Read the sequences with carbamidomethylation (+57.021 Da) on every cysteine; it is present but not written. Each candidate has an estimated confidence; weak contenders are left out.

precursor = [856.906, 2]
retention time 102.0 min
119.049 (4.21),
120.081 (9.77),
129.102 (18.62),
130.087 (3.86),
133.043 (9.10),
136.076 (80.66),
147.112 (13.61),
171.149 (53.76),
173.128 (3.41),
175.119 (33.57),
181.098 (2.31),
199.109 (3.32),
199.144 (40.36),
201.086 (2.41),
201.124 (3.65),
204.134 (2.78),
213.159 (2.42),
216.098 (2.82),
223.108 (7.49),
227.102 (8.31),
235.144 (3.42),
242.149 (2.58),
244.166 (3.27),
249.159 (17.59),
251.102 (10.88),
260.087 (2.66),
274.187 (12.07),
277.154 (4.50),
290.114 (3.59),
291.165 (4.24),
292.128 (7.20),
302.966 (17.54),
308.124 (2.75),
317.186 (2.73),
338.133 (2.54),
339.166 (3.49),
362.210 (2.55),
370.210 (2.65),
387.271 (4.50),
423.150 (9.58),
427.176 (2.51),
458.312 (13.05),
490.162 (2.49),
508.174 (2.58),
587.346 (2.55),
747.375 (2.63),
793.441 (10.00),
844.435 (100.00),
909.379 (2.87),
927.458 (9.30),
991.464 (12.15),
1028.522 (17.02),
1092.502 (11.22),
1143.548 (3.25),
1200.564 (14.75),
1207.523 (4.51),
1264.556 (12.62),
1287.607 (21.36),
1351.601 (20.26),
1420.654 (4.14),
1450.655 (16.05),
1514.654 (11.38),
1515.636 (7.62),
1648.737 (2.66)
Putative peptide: VVYSGDTM[Oxidation]PCEALVR
Certainty: 99%
Other possibilities: none found
Modifications: oxidation on M8 | Calculated mass: 1711.7909 Da | Intensity explained: 71% | Bonds covered: 13 of 14 | Protein's organism: Homo sapiens | Precursor neutral mass: 1711.797 Da
Peak labels: imm C(cam) at 133.043 | imm Y at 136.076 | a2 at 171.149 | y1 at 175.119 | b2 at 199.144 | int. EA at 201.086 | int. LV at 213.159 | int. YS-CO at 223.108 | int. YS at 251.102 | int. SGD at 260.087 | y2 at 274.187 | int. YSG-H2O at 290.114 | int. YSG at 308.124 | b3 at 362.210 | y3 at 387.271 | int. YSGD at 423.150 | y4 at 458.312 | y5 at 587.346 | y6 at 747.375 | y7 at 844.435 | y8 at 991.464 | y9-CH4SO at 1028.522 | y9 at 1092.502 | y10-CH4SO at 1143.548 | y11-CH4SO at 1200.564 | y10 at 1207.523 | y11 at 1264.556 | y12 at 1351.601 | y13-CH4SO at 1450.655 | y13 at 1514.654

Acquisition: The sample was taken from Homo sapiens. Conditions of this sample: material: cell line; strain: HEYA8. Protease: trypsin. Dissociation method: HCD.